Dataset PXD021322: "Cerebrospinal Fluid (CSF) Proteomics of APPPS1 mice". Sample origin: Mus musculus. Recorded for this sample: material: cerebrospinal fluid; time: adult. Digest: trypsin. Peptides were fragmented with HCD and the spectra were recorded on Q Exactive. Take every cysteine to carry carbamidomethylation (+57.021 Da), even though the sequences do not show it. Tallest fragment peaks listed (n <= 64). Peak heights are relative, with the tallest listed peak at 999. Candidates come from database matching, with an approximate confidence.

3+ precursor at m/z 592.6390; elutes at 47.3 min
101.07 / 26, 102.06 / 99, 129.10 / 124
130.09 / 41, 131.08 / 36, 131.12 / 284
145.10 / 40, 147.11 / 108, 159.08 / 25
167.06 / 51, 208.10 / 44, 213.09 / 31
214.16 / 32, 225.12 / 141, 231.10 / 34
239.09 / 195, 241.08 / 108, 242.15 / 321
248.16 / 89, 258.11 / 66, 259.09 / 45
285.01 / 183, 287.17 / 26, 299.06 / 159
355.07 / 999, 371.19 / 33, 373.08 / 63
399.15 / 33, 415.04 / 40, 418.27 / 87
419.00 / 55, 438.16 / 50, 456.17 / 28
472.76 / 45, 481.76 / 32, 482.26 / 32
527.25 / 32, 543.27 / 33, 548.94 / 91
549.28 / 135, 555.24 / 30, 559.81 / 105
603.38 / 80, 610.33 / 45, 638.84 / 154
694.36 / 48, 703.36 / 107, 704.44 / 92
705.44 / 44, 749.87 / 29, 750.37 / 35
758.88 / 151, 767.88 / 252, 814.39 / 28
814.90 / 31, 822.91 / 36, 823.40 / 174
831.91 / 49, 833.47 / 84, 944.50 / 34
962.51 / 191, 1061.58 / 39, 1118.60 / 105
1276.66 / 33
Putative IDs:
- IQEEGTGVEETGKGLTK, high
Mods: none
Elemental formula: C74H126N20O30
Precursor error: +0.2 ppm
Protein: Alpha-2-macroglobulin-P (A2m, Q6GQT1)
Residues: 332-348
Protein's organism: Mus musculus
Neutral mass: 1774.895 Da
Peak assignments: y1 147.11, y2 248.16, y4 418.27, y6 603.38, y8 833.47, y9 962.51, y9^2 481.76, y10 1061.58, y11 1118.60, y11^2 559.81, y12^2 610.33, y13 1276.66, y13^2 638.84, y14^2 703.36, y15^2 767.88, y16^2 831.91, b2 242.15, b3 371.19, b8 814.39, y1-18 129.10, y1-17 130.09, y9-18 944.50, y9-18^2 472.76, y14-18^2 694.36, y15-18^2 758.88, y16-18^2 822.91, y16-17^2 823.40, b2-17 225.12, a2 214.16, internal GT-28 131.08, internal GT 159.08, internal ET-18 213.09, internal ET 231.10, internal EE-18 241.08, internal QE 258.11, internal EE 259.09, internal TGK 287.17, immonium Q 101.07, immonium E 102.06, y9^2 iso1 482.26